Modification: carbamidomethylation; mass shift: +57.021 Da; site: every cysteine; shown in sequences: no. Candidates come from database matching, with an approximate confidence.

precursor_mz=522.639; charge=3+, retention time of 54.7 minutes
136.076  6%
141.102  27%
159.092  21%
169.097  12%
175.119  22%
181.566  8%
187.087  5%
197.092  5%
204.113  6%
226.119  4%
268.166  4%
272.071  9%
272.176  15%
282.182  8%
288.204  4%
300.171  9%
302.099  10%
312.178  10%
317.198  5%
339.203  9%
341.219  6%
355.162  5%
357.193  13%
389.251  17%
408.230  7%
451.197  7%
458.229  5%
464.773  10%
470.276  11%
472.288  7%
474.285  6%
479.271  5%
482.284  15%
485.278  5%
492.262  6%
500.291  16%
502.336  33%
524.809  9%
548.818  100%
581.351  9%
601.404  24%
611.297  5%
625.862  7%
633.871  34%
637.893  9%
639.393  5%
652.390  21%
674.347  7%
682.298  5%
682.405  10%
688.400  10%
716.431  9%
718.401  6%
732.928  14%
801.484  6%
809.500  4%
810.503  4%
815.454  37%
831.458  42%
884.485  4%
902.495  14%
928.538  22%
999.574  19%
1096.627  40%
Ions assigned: 175.119 [y1]; 312.178 [y2]; 482.284 [y3]; 652.390 [y4]; 815.454 [y5]; 408.230 [y5++]; 928.538 [y6]; 464.773 [y6++]; 999.574 [y7]; 500.291 [y7++]; 1096.627 [y8]; 548.818 [y8++]; 633.871 [y9++]; 300.171 [b2]; 470.276 [b3]; 718.401 [y10-NH3++]; 272.176 [a2]; 141.102 [internal PA-CO]; 169.097 [internal PA]; 268.166 [internal K(+42.01)P]; 282.182 [internal PAL]; 339.203 [internal K(+42.01)PA]; 341.219 [internal K(+42.01)K(+42.01)]; 357.193 [internal WK(+42.01)]; 136.076 [imm(Y)]; 159.092 [imm(W)]
Likeliest peptide: IWK(+42.01)PALYK(+42.01)K(+42.01)HR
Est. probability: 90%
Mods: acetylation on K3, acetylation on K8 and acetylation on K9
Molecular formula: C76H116N20O16
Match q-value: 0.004
From protein: Low affinity vacuolar monovalent cation/H(+) antiporter (VNX1, P42839)
Protein positions: 205-215
Precursor neutral mass: 1564.895 Da

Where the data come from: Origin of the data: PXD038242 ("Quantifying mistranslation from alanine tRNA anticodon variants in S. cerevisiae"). Sample source (organism): Saccharomyces cerevisiae. The sample: material: cells; medium: medium lacking leucine and uracil. The peptides result from digestion with trypsin. Spectra were recorded on Orbitrap Eclipse using HCD fragmentation.